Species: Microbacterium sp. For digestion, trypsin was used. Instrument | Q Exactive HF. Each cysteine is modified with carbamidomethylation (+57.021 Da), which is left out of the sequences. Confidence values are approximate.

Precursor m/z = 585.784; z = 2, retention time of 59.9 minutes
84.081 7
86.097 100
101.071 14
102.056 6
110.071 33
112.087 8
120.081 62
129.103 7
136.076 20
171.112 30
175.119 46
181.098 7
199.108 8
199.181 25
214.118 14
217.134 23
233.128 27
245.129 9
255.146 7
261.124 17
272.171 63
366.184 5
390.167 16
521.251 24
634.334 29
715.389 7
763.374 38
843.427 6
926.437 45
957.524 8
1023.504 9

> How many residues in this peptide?
Residue count: 10.

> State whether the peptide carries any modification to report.
No.

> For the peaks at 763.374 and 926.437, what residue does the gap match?
The interval measures 163.063 and matches tyrosine (Y), residue mass 163.063.

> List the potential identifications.
FPYELSAGMR, probability 0.99

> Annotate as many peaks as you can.
175.119 is y1, 521.251 is y5, 261.124 is y5++, 634.334 is y6, 763.374 is y7, 926.437 is y8, 1023.504 is y9, 245.129 is b2, 217.134 is a2, 390.167 is int PYE, 86.097 is immonium L/I, 102.056 is immonium E, 112.087 is immonium R-NH3, 120.081 is immonium F, 136.076 is immonium Y

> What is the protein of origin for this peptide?
ATP-binding cassette domain-containing protein (NMQ05_07975, A0ACD4BA43, Microbacterium maritypicum), residues 154 to 163; it is shared, with other genes numbering 1.